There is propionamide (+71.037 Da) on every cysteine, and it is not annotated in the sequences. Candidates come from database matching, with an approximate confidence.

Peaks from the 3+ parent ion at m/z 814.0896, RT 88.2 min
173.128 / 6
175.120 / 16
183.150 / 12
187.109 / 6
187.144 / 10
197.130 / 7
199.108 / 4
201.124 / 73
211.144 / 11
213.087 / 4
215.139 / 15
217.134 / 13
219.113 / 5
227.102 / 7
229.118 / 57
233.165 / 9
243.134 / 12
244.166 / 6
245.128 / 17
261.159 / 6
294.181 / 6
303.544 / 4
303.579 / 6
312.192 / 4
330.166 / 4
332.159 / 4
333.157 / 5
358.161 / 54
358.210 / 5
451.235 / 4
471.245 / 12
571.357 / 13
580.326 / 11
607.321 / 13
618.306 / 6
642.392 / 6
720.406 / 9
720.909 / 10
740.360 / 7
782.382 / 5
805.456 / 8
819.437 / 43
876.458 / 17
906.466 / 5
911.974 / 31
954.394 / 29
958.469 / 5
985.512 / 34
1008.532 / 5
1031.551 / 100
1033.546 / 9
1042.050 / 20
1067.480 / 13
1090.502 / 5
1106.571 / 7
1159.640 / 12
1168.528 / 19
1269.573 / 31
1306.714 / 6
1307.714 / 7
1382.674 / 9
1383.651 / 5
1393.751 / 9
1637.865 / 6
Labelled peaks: 175.120 is y1; 571.357 is y5; 642.392 is y6; 805.456 is y7; 1031.551 is y9; 1159.640 is y10; 580.326 is y10^2; 1306.714 is y11; 1393.751 is y12; 1637.865 is y14; 819.437 is y14^2; 876.458 is y15^2; 911.974 is y16^2; 985.512 is y17^2; 1042.050 is y18^2; 1106.571 is y19^2; 229.118 is b2; 358.161 is b3; 471.245 is b4; 1033.546 is y18-NH3^2; 201.124 is a2; 330.166 is a3; 183.150 is int(PI-CO); 187.109 is int(SV); 199.108 is int(PE-CO); 211.144 is int(PI); 215.139 is int(LE-CO); 217.134 is int(PF-CO); 219.113 is int(FA); 227.102 is int(PE); 233.165 is int(LF-CO); 243.134 is int(LE); 245.128 is int(PF); 261.159 is int(LF); 332.159 is int(PFS); 333.157 is int(FAN); 607.321 is int(PFSFK); 1307.714 is y11 isotope
Rank 1: DLELFANPFSFKPEYAPISVR (confidence 99%)
Modifications: none; Chemical formula: C116H170N26O32; Calculated mass: 2439.2474 Da; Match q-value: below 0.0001; From protein: EPM2A interacting protein 1 (EPM2AIP1, A0AAA9T2N9); Residues: 485-505

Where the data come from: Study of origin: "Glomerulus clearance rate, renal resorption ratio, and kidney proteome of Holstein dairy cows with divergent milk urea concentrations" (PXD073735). organism=Bos taurus. Experimental condition: strain: German Holstein; material: kidney cortex and medulla; medium: total mixed ration, 15% crude protein. Protein digestion was performed with trypsin. What were the spectra measured on? Q Exactive HF.